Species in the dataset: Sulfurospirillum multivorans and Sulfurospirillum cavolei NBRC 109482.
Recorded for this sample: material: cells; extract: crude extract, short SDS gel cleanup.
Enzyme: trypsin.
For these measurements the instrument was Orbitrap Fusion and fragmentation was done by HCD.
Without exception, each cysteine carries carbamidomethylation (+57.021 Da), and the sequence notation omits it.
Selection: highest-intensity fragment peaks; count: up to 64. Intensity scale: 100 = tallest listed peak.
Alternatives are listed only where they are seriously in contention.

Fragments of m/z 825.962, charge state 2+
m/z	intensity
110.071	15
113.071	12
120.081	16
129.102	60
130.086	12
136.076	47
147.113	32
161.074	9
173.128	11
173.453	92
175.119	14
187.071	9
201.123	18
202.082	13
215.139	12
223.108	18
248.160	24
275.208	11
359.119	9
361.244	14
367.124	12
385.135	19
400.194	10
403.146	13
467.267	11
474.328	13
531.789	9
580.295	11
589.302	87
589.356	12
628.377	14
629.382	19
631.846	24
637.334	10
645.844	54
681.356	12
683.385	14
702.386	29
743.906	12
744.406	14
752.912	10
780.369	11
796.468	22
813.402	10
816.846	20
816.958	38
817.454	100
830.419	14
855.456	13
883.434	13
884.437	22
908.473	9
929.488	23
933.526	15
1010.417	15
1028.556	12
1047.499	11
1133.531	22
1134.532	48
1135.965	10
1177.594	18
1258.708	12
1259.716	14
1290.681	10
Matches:
  QRDLAVIHEDILTK: very high
Backbone bonds with an ion: 9 of 13 | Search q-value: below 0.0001
Assigned peaks: Imm-H 110.07, y1-H2O 129.10, y1-NH3 130.09, y1 147.11, int LT 215.14, y2 248.16, y3 361.24, b3 400.19, b8 2+ 467.27, y4 474.33, b9 2+ 531.79, b10-H2O 2+ 580.30, b10 2+ 589.30, y5 589.36, b11-NH3 2+ 637.33, b11 2+ 645.84, b6 683.39, b12 2+ 702.39, b13-H2O 2+ 743.91, b13-H2O 2+ isotope 744.41, b13 2+ 752.91, b7 796.47, precursor-H2O 2+ 816.96, precursor-NH3 2+ 817.45, y7 855.46, b8 933.53, b10 1177.59, b11 1290.68